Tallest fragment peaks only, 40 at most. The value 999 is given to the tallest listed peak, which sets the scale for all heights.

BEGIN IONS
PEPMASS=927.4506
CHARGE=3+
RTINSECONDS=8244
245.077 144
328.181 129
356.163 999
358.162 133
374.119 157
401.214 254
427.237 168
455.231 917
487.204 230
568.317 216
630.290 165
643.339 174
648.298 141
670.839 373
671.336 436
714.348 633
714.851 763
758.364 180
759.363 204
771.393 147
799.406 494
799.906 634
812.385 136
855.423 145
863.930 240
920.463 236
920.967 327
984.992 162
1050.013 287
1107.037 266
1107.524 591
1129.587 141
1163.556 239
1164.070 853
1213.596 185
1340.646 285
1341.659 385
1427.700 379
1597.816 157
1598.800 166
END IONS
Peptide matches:
#1 C[+39.9949]LVVLDEELEGISPDELKDELPER (70%)
#2 none of these (30%)
Peak identities: 401.214 (y3 +PER); 643.339 (y5 +EL); 758.364 (y6 +D); 1340.646 (y11); 670.839 (y11²⁺); 1427.700 (y12 +S); 714.348 (y12²⁺); 1597.816 (y14 +GI); 799.406 (y14²⁺); 863.930 (y15²⁺ +E); 920.463 (y16²⁺ +L); 984.992 (y17²⁺ +E); 1107.037 (y19²⁺ +DE); 1163.556 (y20²⁺ +L); 356.163 (b3 +C[+39.9949]LV); 455.231 (b4 +V); 568.317 (b5 +L); 812.385 (b7 +DE); 855.423 (y15-NH3²⁺); 427.237 (a4); 245.077 (int(DE)); 358.162 (int(LDE)); 374.119 (int(DEE)); 487.204 (int(LDEE)); 671.336 (y11²⁺ M+1); 714.851 (y12²⁺ M+1); 799.906 (y14²⁺ M+1); 920.967 (y16²⁺ M+1); 1341.659 (y11 M+1)

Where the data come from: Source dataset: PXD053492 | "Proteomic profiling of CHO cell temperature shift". Source species: Cricetulus griseus. Sample details: strain: CHO-K1 (monoclonal antibody producing); material: cells; medium: SFM-II; treatment: temperature shift to 31 °C. Peptides were produced with trypsin as the protease. Peptides were fragmented with HCD and the spectra were recorded on Orbitrap Eclipse.